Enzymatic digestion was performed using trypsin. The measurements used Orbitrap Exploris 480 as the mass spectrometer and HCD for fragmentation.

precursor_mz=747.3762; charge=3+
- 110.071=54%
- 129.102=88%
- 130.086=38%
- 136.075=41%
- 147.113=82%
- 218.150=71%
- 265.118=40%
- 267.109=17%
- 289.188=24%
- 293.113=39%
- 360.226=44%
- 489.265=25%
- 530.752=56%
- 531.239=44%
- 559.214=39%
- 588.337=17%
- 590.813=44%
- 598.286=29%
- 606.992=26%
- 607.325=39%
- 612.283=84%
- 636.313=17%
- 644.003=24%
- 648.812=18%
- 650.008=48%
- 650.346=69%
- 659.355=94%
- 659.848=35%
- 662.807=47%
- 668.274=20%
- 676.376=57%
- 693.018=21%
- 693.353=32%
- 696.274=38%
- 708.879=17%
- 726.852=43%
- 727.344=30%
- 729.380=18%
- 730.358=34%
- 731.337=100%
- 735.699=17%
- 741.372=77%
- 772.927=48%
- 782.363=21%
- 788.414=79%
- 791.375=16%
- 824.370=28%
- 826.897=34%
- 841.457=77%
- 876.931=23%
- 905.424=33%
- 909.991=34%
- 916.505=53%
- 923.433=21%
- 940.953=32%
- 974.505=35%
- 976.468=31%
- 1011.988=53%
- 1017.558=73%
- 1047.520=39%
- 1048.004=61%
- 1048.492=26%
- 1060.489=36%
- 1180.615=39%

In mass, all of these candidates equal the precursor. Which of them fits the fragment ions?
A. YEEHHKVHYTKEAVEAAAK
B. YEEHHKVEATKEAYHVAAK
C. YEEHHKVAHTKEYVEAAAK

Candidate A: YEEHHKVHYTKEAVEAAAK. b and y ions matched: 31 for A, 17 for B and 22 for C.

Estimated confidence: 99%
Matched peaks: imm. H = 110.071, y_1-H2O = 129.102, y_1-NH3 = 130.086, imm. Y = 136.075, y_1 = 147.113, y_2 = 218.150, a_2 = 265.118, EH internal = 267.109, y_3 = 289.188, b_2 = 293.113, y_4 = 360.226, y_5 = 489.265, b_8^2 = 530.752, b_4 = 559.214, y_6 = 588.337, y_11^2 = 590.813, y_16^3 = 606.992, y_16^3 isotope = 607.325, b_9^2 = 612.283, y_17^3 = 650.008, y_12-H2O^2 = 650.346, b_10^2 = 662.807, y_18^3 = 693.018, y_18^3 isotope = 693.353, b_5 = 696.274, y_13^2 = 708.879, b_11^2 = 726.852, precursor-H2O^3 = 741.372, y_14^2 = 772.927, b_12-H2O^2 = 782.363, y_8 = 788.414, b_12^2 = 791.375, b_6 = 824.370, b_13^2 = 826.897, y_15^2 = 841.457, b_7-H2O = 905.424, y_16^2 = 909.991, y_9 = 916.505, b_7 = 923.433, b_15^2 = 940.953, y_17^2 = 974.505, b_16^2 = 976.468, b_17^2 = 1011.988, y_10 = 1017.558, b_8 = 1060.489, y_11 = 1180.615